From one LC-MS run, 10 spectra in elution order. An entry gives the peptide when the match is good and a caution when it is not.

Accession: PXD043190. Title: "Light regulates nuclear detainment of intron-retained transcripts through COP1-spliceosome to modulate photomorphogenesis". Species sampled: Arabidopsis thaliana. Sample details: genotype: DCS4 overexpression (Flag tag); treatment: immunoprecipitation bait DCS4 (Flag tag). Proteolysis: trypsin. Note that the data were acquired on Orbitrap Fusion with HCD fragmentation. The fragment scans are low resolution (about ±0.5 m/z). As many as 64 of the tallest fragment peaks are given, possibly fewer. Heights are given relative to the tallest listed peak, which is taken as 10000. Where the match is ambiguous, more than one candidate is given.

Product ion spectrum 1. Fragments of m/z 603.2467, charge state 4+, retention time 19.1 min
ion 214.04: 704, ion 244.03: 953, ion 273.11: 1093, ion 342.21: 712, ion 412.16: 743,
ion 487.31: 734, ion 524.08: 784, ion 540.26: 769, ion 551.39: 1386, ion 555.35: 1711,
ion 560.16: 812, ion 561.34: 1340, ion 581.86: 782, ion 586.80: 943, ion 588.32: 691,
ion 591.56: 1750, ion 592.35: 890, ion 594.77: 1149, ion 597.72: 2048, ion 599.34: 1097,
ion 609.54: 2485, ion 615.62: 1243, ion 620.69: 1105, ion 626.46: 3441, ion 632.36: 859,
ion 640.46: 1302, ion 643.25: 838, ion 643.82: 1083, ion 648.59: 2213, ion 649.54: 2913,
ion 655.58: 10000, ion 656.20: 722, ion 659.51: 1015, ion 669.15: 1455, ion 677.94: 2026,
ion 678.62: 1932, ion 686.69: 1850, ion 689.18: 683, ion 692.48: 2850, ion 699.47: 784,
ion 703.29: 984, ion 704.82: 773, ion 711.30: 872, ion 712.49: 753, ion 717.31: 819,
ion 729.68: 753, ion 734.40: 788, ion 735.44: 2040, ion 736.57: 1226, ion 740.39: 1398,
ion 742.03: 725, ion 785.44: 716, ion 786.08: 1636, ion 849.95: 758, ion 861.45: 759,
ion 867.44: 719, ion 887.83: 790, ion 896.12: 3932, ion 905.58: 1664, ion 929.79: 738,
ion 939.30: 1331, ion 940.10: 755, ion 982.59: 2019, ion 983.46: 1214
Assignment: SSSGQSSGYSQHGSGSGHSSGYGQH, very high, 99%
Mods: none
Calculated monoisotopic mass: 2408.9602 Da
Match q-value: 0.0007
From protein: Hornerin (HRNR, Q86YZ3)
Position in protein: 236-260
Assignments: y5 = 561.34; y6 = 648.59; y7 = 735.44; y13^2+ = 609.54; y14^2+ = 677.94; y16^2+ = 785.44; y19^2+ = 939.30; y20^2+ = 982.59; y20^3+ = 655.58; y4-NH3 = 487.31; b12^2+ or y18^3+ = 597.72; y22^3+ or y7-H2O = 717.31; y7 iso1 = 736.57

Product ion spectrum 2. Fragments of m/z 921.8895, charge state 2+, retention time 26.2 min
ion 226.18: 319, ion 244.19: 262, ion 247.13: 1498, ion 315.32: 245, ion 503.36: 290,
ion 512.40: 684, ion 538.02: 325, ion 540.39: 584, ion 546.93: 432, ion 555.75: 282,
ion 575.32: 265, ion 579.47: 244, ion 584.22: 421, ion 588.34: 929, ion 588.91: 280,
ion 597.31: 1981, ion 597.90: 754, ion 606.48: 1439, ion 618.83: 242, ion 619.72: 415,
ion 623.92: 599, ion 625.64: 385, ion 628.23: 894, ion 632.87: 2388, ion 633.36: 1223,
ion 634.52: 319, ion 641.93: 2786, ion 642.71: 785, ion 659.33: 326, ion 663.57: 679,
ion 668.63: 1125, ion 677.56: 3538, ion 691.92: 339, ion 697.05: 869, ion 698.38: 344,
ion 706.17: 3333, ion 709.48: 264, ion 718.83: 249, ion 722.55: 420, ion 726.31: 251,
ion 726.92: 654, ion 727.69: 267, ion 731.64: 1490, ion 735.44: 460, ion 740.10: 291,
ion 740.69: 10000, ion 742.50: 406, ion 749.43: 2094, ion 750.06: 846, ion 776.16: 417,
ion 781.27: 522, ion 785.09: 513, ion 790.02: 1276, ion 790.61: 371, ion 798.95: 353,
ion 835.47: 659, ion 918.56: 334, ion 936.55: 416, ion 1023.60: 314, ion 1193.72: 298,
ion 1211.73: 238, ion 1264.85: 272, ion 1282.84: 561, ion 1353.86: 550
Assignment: DDDGHGTHTSSTAAGSVVE, very high, 99%
Mods: none
Calculated monoisotopic mass: 1841.7664 Da
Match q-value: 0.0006
Assignments: y2 = 247.13; y13^2+ = 623.92; b5 = 540.39; b6 = 597.31; b7 = 698.38; b8 = 835.47; b9 = 936.55; b10 = 1023.60; b12 = 1211.73; b12^2+ = 606.48; b13^2+ = 641.93; b14^2+ = 677.56; b15^2+ = 706.17; b6-H2O = 579.47; b9-H2O = 918.56; b14-H2O^2+ = 668.63; b15-H2O^2+ = 697.05; b17-H2O^2+ = 790.02; y16-H2O^2+ or b16-H2O^2+ = 740.69; y16^2+ or b16^2+ = 749.43

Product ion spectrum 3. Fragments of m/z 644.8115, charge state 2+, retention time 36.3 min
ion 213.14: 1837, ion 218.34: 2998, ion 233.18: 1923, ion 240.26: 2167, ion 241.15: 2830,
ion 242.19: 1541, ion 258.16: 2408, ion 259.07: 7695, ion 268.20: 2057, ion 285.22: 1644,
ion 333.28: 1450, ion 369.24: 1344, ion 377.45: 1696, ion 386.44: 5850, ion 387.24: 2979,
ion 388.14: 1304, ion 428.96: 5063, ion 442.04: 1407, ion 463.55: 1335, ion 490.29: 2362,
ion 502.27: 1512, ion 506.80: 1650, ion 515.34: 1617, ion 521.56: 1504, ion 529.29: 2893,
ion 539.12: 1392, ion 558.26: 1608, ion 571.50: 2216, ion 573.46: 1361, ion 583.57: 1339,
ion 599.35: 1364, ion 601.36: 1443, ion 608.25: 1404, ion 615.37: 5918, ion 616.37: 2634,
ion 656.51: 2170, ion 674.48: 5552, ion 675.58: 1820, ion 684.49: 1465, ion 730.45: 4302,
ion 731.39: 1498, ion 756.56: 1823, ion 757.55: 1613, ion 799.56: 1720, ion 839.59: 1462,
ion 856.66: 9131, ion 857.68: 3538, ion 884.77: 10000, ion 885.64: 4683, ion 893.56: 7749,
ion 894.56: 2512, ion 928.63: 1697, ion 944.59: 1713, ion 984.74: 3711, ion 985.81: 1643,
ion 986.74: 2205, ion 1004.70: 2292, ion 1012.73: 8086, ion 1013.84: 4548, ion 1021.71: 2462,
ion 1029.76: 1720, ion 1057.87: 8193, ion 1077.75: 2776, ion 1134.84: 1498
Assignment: GPLQYDGPGADAK, very high, 99%
Mods: none
Calculated monoisotopic mass: 1287.6095 Da
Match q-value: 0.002
Assignments: y2 = 218.34; y3 = 333.28; y6 = 558.26; y7 = 615.37; y8 = 730.45; y9 = 893.56; y10 = 1021.71; y11 = 1134.84; b3 = 268.20; b6 = 674.48; b6-H2O = 656.51; a3 = 240.26; y7 iso1 = 616.37; b6 iso1 = 675.58; y9 iso1 = 894.56

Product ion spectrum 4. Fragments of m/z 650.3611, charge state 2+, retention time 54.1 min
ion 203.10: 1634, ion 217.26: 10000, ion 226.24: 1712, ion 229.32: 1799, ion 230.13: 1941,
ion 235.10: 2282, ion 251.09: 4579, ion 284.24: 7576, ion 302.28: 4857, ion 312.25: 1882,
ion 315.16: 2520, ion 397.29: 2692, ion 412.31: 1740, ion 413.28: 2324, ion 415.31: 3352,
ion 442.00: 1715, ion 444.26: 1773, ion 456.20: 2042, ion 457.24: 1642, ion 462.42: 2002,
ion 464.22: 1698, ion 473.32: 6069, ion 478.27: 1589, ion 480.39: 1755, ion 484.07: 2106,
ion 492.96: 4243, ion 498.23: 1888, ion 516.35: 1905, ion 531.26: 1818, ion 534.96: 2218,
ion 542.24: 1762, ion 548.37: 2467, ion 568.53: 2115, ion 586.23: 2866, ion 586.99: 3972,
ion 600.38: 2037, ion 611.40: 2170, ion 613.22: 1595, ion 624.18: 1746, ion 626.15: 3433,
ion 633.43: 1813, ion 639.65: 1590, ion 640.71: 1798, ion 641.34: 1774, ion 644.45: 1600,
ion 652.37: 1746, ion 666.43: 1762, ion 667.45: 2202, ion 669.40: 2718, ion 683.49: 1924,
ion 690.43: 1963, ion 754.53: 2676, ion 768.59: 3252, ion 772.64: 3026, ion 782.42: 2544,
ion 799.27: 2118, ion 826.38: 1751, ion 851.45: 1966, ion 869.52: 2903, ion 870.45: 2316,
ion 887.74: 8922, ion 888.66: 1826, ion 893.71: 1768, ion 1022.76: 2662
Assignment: TTVITQGADPVVV, very high, 99%
Mods: none
Calculated monoisotopic mass: 1298.7082 Da
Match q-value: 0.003
Assignments: y2 = 217.26; y4 = 413.28; b2 = 203.10; b3 = 302.28; b4 = 415.31; b5 = 516.35; b6 = 644.45; b8 = 772.64; b9 = 887.74; b3-H2O = 284.24; b4-H2O = 397.29; b7-H2O = 683.49; b8-H2O = 754.53; b9-H2O = 869.52; p-H2O^2+ = 641.34; b9 iso1 = 888.66

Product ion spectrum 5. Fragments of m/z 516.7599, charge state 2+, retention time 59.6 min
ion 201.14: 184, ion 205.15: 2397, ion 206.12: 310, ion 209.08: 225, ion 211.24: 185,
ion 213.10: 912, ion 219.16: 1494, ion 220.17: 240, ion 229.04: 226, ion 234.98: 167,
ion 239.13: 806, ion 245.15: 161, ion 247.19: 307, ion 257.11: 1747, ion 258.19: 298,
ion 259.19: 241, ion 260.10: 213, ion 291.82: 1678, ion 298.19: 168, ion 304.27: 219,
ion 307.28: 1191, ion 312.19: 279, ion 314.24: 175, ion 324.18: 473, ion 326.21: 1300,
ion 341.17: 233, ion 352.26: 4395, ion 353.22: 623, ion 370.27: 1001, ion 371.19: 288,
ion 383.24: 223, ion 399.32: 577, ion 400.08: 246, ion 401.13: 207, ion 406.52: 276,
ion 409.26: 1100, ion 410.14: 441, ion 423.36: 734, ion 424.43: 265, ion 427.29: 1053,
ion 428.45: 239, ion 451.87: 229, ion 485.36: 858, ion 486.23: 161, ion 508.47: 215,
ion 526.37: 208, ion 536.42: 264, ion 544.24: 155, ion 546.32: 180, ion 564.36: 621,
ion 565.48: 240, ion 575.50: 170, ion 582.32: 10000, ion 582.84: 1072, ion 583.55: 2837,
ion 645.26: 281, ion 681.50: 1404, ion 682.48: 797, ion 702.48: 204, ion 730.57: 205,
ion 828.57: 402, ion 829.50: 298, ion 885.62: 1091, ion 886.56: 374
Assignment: FGFVPDLTH, very high, 99%
Mods: none
Calculated monoisotopic mass: 1031.5076 Da
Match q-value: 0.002
Assignments: y2 = 257.11; y3 = 370.27; y4 = 485.36; y5 = 582.32; y5^2+ = 291.82; y6 = 681.50; y7 = 828.57; y8 = 885.62; b2 = 205.15; b3 = 352.26; y2-H2O = 239.13; y5-H2O = 564.36; a3 = 324.18; a4 = 423.36; y3 iso1 = 371.19; y4 iso1 = 486.23; y5-H2O iso1 = 565.48; y6 iso1 = 682.48; y8 iso1 = 886.56

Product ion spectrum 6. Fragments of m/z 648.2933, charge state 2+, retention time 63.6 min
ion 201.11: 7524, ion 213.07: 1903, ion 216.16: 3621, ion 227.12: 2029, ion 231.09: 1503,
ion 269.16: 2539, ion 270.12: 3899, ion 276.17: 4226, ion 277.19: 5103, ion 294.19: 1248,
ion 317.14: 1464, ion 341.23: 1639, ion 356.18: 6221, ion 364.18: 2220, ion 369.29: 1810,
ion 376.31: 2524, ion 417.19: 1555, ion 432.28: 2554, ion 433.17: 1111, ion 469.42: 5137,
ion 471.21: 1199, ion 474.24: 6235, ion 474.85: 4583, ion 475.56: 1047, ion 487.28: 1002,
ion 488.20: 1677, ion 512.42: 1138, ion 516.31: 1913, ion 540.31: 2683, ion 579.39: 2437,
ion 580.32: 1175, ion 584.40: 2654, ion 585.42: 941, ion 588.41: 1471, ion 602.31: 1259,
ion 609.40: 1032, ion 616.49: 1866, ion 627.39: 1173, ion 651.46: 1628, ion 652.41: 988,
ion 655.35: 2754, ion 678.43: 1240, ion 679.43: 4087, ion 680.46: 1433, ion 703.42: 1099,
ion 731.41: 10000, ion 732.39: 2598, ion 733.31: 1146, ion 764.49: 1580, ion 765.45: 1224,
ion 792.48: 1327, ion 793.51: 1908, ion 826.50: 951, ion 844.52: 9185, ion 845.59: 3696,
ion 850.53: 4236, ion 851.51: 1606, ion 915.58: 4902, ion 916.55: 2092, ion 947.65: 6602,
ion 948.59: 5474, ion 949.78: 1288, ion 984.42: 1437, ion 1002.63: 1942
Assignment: DPYPEEIASQF, very high, 99%
Mods: none
Calculated monoisotopic mass: 1294.5717 Da
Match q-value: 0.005
Assignments: y2 = 294.19; b2 = 213.07; b3 = 376.31; b5 = 602.31; b6 = 731.41; b7 = 844.52; b8 = 915.58; b9 = 1002.63; y2-H2O = 276.17; y3-NH3 = 364.18; b5-H2O = 584.40; b7-H2O = 826.50; b5-H2O iso1 = 585.42; b6 iso1 = 732.39; b7 iso1 = 845.59; b8 iso1 = 916.55

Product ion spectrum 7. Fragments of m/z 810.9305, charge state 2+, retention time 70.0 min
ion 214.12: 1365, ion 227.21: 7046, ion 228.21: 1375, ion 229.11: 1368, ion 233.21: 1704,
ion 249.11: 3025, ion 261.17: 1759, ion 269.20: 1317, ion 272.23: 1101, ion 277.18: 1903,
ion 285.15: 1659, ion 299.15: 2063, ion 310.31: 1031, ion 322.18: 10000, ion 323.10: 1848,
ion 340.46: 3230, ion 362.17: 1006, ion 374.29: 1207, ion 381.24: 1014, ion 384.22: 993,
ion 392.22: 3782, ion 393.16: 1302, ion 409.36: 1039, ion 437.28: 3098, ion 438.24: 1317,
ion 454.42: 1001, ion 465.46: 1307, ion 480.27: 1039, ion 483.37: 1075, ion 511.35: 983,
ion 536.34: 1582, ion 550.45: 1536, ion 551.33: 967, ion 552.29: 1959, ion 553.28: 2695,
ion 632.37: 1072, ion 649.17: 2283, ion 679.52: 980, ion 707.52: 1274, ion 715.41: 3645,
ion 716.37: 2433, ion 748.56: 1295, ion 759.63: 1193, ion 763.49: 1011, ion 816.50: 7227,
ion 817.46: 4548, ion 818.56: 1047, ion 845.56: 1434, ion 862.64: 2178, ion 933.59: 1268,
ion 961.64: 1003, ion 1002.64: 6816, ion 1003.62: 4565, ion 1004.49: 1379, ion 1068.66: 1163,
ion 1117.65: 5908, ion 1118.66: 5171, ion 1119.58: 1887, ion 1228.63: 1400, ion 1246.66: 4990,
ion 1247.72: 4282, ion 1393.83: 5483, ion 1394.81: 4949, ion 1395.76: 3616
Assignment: VNPGNAPLVVGQLLDD, moderate, 70%
Assignments: y2 = 249.11; y3 = 362.17; y7 = 759.63; y10 = 1068.66; b2 = 214.12; b6 = 553.28; b8 = 763.49; b9 = 862.64; b10 = 961.64; b6-NH3 = 536.34; b7-H2O = 632.37; b9-NH3 = 845.56; a5 = 454.42

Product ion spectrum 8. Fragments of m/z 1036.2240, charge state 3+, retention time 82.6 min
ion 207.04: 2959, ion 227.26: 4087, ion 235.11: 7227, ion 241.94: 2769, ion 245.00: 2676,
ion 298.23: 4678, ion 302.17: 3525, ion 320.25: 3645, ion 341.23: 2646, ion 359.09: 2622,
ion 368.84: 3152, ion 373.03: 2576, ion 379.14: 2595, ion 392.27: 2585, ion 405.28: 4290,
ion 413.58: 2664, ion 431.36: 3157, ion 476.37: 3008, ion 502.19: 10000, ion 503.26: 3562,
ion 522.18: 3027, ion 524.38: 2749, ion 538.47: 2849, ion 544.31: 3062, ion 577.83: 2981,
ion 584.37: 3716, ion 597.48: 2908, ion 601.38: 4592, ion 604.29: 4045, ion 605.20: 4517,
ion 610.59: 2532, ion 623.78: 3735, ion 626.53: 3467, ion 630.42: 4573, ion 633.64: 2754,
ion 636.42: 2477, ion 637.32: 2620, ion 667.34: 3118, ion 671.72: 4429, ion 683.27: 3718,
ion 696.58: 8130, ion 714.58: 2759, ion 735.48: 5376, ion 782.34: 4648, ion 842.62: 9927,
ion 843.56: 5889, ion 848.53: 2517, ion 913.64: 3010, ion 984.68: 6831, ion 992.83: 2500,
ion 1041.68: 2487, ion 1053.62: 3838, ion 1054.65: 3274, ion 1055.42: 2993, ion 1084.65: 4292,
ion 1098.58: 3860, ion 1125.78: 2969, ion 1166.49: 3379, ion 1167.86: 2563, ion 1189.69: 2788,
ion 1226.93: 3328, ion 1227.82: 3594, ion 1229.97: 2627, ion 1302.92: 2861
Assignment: YAIGVPEPLSVFVDTYETGLIPDKEILK, high, 90%
Mods: none
Calculated monoisotopic mass: 3105.6526 Da
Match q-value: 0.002
Assignments: y5 = 630.42; y7 = 842.62; y10 = 1125.78; y11 = 1226.93; b2 = 235.11; b4 = 405.28; b6 = 601.38; b12^2+ = 637.32; b14-H2O^2+ = 735.48; a2 = 207.04; a3 = 320.25; y7 iso1 = 843.56

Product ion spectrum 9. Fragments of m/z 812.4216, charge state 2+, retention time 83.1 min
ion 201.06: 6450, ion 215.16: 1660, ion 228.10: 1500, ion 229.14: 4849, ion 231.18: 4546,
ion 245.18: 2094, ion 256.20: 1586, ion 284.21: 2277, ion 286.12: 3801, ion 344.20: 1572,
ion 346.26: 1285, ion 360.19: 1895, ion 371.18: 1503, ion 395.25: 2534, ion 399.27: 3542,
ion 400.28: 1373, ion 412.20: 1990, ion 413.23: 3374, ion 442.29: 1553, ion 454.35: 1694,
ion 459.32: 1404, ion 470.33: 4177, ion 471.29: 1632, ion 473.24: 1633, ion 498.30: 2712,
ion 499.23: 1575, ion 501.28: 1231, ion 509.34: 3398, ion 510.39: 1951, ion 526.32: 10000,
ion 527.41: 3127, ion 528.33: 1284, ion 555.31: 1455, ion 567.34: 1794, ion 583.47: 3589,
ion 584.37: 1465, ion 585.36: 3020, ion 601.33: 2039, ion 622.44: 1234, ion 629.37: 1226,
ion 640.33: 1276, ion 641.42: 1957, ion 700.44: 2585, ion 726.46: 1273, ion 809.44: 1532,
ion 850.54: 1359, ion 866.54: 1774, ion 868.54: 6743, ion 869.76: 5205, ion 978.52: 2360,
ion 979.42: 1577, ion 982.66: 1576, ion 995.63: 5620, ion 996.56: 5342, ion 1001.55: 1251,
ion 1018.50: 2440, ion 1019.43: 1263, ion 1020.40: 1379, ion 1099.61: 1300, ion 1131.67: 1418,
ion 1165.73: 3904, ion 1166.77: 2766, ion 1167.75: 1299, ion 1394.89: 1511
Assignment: NPSNLPWGELGIDLV, very high, 99%
Mods: none
Calculated monoisotopic mass: 1622.8304 Da
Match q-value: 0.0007
Assignments: y2 = 231.18; y3 = 346.26; y4 = 459.32; y6 = 629.37; y9 = 1001.55; b4 = 413.23; b5 = 526.32; b7 = 809.44; b8 = 866.54; b9 = 995.63; b11 = 1165.73; y4-NH3 = 442.29; b4-H2O = 395.25; b5-NH3 = 509.34; b9-NH3 = 978.52; a5 or y5-H2O = 498.30; b5 iso1 = 527.41; b9-NH3 iso1 = 979.42; b11 iso1 = 1166.77

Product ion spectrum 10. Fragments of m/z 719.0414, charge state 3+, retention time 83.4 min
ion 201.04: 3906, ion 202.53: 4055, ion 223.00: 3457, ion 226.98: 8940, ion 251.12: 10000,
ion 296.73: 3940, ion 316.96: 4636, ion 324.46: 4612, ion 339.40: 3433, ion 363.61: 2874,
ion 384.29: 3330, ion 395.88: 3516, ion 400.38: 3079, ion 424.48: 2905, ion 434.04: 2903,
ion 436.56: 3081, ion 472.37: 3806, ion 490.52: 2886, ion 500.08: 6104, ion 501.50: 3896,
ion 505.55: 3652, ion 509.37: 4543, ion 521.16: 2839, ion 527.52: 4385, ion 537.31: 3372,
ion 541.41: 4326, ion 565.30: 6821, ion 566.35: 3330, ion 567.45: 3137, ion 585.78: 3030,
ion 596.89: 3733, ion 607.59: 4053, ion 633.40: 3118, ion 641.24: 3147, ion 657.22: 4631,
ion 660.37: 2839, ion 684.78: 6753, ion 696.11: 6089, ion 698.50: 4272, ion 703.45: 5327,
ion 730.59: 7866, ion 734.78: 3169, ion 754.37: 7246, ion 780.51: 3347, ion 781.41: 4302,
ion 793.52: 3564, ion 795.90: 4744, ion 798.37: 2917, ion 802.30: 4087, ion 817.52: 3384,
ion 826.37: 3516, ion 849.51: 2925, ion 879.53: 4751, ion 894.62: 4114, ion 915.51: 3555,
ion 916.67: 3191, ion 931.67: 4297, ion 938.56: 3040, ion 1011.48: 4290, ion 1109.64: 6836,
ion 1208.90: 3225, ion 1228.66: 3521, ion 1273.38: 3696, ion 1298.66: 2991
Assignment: AEVGPETNVLVMGAGPIGLVTM, moderate, 70%
Assignments: y2 = 251.12; y6 = 633.40; y7 = 730.59; y10 = 915.51; b2 = 201.04; b8 = 798.37; b11 = 1109.64